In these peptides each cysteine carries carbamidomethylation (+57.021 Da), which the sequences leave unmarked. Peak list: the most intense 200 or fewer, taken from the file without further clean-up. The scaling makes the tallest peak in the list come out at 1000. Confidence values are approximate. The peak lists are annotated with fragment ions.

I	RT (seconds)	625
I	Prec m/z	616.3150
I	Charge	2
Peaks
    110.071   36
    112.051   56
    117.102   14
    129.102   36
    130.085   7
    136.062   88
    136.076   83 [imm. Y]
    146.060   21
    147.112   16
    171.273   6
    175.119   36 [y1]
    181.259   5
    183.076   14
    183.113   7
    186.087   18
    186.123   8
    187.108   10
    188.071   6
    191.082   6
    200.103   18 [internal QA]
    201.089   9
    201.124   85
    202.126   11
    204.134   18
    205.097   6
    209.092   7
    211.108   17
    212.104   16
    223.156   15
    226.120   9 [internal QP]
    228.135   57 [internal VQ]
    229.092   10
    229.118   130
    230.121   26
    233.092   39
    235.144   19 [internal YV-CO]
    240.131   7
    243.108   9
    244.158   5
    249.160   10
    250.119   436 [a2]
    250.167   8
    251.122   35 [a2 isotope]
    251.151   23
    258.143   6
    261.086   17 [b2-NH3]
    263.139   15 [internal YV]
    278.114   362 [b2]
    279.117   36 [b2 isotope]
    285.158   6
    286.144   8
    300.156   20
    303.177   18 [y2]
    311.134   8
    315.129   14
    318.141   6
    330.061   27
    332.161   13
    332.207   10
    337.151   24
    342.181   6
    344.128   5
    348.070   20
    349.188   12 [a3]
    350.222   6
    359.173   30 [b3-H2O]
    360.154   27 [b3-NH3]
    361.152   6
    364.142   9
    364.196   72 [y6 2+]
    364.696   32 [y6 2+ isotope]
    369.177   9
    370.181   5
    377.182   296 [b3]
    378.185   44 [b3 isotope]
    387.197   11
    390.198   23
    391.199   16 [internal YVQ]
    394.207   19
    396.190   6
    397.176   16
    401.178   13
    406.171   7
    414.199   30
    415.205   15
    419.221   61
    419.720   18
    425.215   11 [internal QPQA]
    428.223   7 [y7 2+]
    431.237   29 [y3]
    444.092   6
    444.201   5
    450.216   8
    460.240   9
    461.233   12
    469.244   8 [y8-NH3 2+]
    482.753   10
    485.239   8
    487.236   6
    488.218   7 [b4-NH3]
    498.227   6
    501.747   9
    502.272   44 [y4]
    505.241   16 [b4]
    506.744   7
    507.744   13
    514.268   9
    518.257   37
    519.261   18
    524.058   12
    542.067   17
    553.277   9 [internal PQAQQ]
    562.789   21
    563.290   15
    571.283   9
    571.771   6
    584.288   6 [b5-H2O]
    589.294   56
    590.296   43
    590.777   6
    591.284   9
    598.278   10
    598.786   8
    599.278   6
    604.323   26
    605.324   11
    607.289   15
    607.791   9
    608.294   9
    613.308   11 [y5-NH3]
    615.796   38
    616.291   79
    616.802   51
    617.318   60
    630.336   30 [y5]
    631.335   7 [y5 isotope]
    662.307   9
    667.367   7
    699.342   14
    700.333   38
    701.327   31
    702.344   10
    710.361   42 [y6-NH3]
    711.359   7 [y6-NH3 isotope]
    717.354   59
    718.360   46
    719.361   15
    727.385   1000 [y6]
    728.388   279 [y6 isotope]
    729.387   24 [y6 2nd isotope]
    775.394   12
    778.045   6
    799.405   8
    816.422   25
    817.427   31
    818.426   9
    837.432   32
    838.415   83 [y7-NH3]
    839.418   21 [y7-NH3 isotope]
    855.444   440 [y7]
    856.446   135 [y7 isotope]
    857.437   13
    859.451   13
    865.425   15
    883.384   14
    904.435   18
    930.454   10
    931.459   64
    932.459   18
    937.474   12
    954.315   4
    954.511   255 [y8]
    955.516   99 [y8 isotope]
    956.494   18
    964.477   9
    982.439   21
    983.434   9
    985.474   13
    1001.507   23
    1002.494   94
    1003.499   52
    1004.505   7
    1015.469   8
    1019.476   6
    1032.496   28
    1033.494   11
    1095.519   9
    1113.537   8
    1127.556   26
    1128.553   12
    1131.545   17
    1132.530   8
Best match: NYVQPQAQQR - very strong
Modifications: none
Molecular formula: C52H82N18O17
Calculated mass: 1230.6105 Da
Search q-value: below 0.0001
Protein's organism: Mus musculus
Precursor neutral mass: 1230.615 Da
Probably mixed in: VEANVQAGAGEGK (2+), giving y1 (147.112); y2 (204.134); b2 (229.118); b3 (300.156); y4 (390.198); b4 (414.199); y5 (461.233); y6 (518.257); y7 (589.294); y8 (717.354); y9 (816.422); y11 (1001.507)

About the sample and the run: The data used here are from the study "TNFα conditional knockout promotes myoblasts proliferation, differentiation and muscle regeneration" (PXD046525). Taxon: Mus musculus. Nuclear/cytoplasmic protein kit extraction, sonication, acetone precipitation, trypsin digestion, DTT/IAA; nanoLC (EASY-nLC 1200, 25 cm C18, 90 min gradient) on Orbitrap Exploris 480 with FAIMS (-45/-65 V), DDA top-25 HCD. Sample details: material: primary myoblasts; genotype: floxed control (Tnf flox); time: 2 days differentiation; extract: nuclear protein fraction. Proteins were proteolysed with trypsin. Tandem mass spectra were obtained on Orbitrap Exploris 480 by means of HCD fragmentation.